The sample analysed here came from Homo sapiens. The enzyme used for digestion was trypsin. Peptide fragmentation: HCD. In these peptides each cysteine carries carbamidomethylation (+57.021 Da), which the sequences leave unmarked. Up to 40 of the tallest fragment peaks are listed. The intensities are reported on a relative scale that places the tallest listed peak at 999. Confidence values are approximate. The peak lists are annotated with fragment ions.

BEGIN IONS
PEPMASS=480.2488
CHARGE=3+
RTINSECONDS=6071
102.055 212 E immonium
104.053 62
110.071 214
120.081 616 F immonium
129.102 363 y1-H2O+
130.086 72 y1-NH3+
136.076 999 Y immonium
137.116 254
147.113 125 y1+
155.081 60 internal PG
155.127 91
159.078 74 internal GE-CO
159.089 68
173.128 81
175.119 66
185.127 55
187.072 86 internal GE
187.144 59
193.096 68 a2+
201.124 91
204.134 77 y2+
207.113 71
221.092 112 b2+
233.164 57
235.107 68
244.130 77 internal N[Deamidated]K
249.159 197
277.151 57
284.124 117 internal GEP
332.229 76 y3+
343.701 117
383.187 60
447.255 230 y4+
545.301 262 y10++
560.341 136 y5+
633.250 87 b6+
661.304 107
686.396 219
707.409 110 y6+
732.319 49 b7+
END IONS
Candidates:
1) YGEPGEVFIN[Deamidated]KGK, probability 99%
Modifications: deamidation on N10
Theoretical neutral mass: 1437.7140 Da
Error: +7.3 ppm
Explained intensity: 67%
Cleavages seen: 9 of 12
Source protein: Splicing factor, proline- and glutamine-rich (SFPQ, P23246)
Residues: 320-332